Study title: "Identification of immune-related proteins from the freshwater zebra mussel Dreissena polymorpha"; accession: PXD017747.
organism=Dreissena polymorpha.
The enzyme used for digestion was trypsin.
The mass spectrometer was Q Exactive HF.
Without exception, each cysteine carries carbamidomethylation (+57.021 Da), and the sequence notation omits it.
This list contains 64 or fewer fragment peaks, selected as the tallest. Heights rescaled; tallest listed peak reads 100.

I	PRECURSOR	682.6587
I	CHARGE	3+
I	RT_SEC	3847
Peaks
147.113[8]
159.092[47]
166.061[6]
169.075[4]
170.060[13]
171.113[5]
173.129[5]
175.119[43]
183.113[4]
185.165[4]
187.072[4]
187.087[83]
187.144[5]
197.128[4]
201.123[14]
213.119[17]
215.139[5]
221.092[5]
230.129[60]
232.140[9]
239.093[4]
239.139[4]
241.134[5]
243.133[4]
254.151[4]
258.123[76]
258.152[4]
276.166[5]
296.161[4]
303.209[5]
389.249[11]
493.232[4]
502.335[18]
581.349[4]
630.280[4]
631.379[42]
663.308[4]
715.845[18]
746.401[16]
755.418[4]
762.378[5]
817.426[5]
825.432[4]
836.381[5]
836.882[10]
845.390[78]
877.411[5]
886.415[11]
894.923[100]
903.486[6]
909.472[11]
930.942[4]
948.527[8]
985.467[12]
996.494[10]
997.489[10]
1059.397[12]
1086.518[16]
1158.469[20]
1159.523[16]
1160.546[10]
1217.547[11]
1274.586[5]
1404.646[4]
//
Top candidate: AWVGSDRDYSYDELLTR
Match probability: 99%
PTMs: none
Elemental formula: C90H132N24O31
Monoisotopic mass: 2044.9490 Da
Mass error: +2.6 ppm
Matched intensity: 62%
Cleavages seen: 12 of 16
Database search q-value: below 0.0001
Organism: Dreissena polymorpha
Neutral mass: 2044.954 Da
Order not fixed by the main ion series: A1-W2, G4-D6, D8-Y9
Peak annotations:
175.119 → y1
276.166 → y2
389.249 → y3
502.335 → y4
631.379 → y5
746.401 → y6
909.472 → y7
996.494 → y8
1274.586 → y10
715.845 → y11 2+
845.390 → y14 2+
894.923 → y15 2+
258.123 → b2
258.152 → y2-H2O
836.381 → y14-H2O 2+
836.882 → y14-NH3 2+
886.415 → y15-NH3 2+
230.129 → a2
187.144 → LT-CO internal
197.128 → LT-H2O internal
215.139 → LT internal
243.133 → EL internal
159.092 → Imm-W
997.489 → y8 isotope